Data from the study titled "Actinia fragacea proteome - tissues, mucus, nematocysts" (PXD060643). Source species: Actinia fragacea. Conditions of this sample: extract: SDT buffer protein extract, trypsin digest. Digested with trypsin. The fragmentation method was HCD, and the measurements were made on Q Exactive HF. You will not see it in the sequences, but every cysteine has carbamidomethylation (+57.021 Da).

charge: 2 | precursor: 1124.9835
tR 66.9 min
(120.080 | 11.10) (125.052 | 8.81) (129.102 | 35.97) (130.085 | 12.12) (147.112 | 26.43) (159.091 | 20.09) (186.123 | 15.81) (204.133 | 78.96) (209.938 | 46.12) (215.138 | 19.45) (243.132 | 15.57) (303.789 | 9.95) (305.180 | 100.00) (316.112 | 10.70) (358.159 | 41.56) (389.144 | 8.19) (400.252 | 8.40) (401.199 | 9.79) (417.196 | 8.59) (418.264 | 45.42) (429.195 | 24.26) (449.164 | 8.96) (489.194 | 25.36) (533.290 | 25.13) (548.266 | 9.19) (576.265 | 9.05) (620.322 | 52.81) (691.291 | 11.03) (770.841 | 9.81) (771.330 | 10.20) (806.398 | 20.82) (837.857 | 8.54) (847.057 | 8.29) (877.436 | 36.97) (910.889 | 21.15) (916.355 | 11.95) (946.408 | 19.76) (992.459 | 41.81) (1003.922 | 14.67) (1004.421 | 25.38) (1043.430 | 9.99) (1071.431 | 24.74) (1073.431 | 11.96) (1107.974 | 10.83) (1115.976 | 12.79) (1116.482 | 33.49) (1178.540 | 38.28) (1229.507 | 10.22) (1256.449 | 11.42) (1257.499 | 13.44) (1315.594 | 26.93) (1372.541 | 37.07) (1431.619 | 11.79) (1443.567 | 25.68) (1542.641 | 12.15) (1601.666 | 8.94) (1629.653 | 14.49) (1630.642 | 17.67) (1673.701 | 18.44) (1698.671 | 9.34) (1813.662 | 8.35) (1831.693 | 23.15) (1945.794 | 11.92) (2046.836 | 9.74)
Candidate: IEDAFDQDHWDAWSDLTGK
Confidence: 0.99
Formula: C100H137N25O35
Theoretical neutral mass: 2247.9709 Da
Precursor error: -8.2 ppm
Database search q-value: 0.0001
Protein: Enolase (LOC116297526, A0A6P8I1G4)
Position in protein: 339-357
Order not fixed by the main ion series: I1-E2, Q7-D8
Annotated peaks: 120.080 [F immonium], 129.102 [y1-H2O+], 130.085 [y1-NH3+], 147.112 [y1+], 159.091 [W immonium], 186.123 [y2-H2O+], 204.133 [y2+], 215.138 [a2+], 243.132 [b2+], 305.180 [y3+], 316.112 [internal-EDA], 358.159 [b3+], 389.144 [internal-WSD], 400.252 [y4-H2O+], 401.199 [a4+], 417.196 [internal-SDLT], 418.264 [y4+], 429.195 [b4+], 449.164 [internal-DAFD], 533.290 [y5+], 548.266 [a5+], 576.265 [b5+], 620.322 [y6+], 691.291 [b6+], 770.841 [y13-H2O++], 771.330 [y13-NH3++], 806.398 [y7+], 877.436 [y8+], 910.889 [y15++], 916.355 [b15++], 946.408 [y16++], 992.459 [y9+], 1003.922 [y17++], 1004.421 [y17++ 13C], 1043.430 [b18-NH3++], 1071.431 [b9+], 1115.976 [p-H2O++], 1116.482 [p-NH3++], 1178.540 [y10+], 1229.507 [a10+], 1257.499 [b10+], 1315.594 [y11+], 1372.541 [b11+], 1443.567 [b12+], 1629.653 [b13+], 1673.701 [y14+], 1698.671 [b14-H2O+], 1831.693 [b15+]